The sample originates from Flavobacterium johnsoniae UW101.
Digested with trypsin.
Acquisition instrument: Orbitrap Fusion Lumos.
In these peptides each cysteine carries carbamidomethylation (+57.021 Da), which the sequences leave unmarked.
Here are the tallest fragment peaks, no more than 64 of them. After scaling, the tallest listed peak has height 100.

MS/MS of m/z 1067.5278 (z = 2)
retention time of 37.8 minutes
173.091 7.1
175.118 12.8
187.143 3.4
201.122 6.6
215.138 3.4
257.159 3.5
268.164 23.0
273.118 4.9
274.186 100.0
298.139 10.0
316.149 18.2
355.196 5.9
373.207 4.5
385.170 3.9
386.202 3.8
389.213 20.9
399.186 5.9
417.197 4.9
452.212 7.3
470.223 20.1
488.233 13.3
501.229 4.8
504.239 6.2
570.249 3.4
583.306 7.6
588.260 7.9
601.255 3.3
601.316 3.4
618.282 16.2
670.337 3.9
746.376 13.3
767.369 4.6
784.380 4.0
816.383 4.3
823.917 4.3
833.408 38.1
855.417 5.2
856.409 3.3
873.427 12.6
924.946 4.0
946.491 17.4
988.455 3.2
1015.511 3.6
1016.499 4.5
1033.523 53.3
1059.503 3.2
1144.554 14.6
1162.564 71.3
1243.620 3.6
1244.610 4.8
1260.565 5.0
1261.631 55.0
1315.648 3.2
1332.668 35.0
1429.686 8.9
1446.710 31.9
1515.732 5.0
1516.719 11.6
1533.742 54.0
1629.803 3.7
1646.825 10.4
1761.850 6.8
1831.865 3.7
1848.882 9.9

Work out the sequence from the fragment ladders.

A precursor at m/z 1067.5278 with charge 2+ means a neutral mass of 2133.041 Da.

The y-ion series, read from the C-terminus, with a start of 19.018 (water plus a proton):
y1 175.118: +156.100 = R
y2 274.186: +99.068 = V
y3 389.213: +115.027 = D
y4 504.239: +115.026 = D
y5 618.282: +114.043 = N
y6 746.376: +128.094 = K
y7 833.408: +87.032 = S
y8 946.491: +113.083 = L/I
y9 1033.523: +87.032 = S
y10 1162.564: +129.041 = E
y11 1261.631: +99.067 = V
y12 1332.668: +71.037 = A
y13 1446.710: +114.042 = N
y14 1533.742: +87.032 = S
y15 1646.825: +113.083 = L/I
y16 1761.850: +115.025 = D
y17 1848.882: +87.032 = S
What remains between the final y ion and the whole peptide (MH+)? 285.17 = a gap (could be V + W, in either order)

With a proton (1.007) as the starting point, the b ladder from the N-terminus reads:
b2 173.091: +172.084 = a gap (could be A + T, in either order)
b4 373.207: +200.116 = a gap (could be L/I + S, or T + V, in either order)
b5 488.233: +115.026 = D
b6 601.316: +113.083 = L/I
b ion 873.427: +272.111 = a gap (residues unknown)

Across the two ladders, b 173.091 to the complement of y 1848.882: 113.08 = L/I

Result: <gap 172.084>LSDLSNAVESLSKNDDVR, incomplete where a mass is shown. Any L could be I.

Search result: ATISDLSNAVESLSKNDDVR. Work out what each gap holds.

Gap 172.084 -> AT (172.085)
Calculated mass 2133.055 Da; observed 2133.041 Da.

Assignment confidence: confident
Fragment matches: 173.091 (b2+); 175.118 (y1+); 187.143 (internal TI-CO); 201.122 (internal IS); 215.138 (internal TI); 257.159 (y2-NH3+); 268.164 (b3-H2O+); 273.118 (internal SNA); 274.186 (y2+); 298.139 (internal ISD-H2O); 316.149 (internal ISD); 355.196 (b4-H2O+); 373.207 (b4+); 386.202 (internal LSNA); 389.213 (y3+); 417.197 (internal TISD); 470.223 (b5-H2O+); 488.233 (b5+); 504.239 (y4+); 583.306 (b6-H2O+); 601.255 (y5-NH3+); 601.316 (b6+); 618.282 (y5+); 670.337 (b7-H2O+); 746.376 (y6+); 767.369 (y14++); 784.380 (b8-H2O+); 816.383 (y7-NH3+); 823.917 (y15++); 833.408 (y7+); 855.417 (b9-H2O+); 856.409 (b9-NH3+); 873.427 (b9+); 924.946 (y17++); 946.491 (y8+); 1015.511 (y9-H2O+); 1016.499 (y9-NH3+); 1033.523 (y9+); 1144.554 (y10-H2O+); 1162.564 (y10+); 1243.620 (y11-H2O+); 1244.610 (y11-NH3+); 1261.631 (y11+); 1315.648 (y12-NH3+); 1332.668 (y12+); 1429.686 (y13-NH3+); 1446.710 (y13+); 1515.732 (y14-H2O+); 1516.719 (y14-NH3+); 1533.742 (y14+); 1629.803 (y15-NH3+); 1646.825 (y15+); 1761.850 (y16+); 1831.865 (y17-NH3+); 1848.882 (y17+)